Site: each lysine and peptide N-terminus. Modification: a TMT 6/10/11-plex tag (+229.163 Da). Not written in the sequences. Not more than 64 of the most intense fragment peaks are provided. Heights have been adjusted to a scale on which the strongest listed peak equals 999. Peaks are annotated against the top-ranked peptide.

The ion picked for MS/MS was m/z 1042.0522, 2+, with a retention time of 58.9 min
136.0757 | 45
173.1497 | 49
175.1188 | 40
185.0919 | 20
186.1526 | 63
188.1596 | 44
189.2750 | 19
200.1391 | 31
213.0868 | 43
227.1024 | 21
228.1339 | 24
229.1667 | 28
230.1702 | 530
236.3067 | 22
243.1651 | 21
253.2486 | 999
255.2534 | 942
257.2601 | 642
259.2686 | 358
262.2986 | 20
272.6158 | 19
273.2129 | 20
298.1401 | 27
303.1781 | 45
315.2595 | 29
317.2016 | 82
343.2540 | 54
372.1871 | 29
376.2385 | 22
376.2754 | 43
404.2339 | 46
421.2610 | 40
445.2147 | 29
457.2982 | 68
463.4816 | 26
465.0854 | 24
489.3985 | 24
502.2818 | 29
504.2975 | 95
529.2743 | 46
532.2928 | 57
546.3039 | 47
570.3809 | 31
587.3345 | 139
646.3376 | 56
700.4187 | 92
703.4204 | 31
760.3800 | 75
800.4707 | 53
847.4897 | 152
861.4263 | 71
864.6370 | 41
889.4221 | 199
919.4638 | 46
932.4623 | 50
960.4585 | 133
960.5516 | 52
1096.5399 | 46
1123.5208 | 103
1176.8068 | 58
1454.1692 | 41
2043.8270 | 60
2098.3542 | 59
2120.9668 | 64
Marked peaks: 376.28: y1+ +K; 587.33: y3+ +ND(-18.01); 700.42: y4+ +I; 847.49: y5+ +F; 317.20: b1+ +S; 404.23: b2+ +S; 532.29: b3+ +Q; 646.34: b4+ +N; 760.38: b5+ +N; 889.42: b6+ +E; 960.46: b7+ +A; 1123.52: b8+ +Y; 376.24: a2+; 504.30: a3+; 861.43: a6+; 932.46: a7+; 136.08: Imm-Y; 230.17: cleaved tag
Match: SSQNNEAYLFIND(-18.01)K
Conf.: 90%
Theoretical neutral mass: 2082.0788 Da | Precursor error: +5.3 ppm | Intensity explained: 31% | Backbone bonds with an ion: 12 of 13 | Source protein: Albumin-2 (P08688) | Protein positions: 13-26

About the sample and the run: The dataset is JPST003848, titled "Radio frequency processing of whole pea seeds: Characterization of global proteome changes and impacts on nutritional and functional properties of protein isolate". The sample was sourced from Lathyrus oleraceus subsp. oleraceus. The protease here was trypsin. Measurements were performed with Q Exactive as the instrument.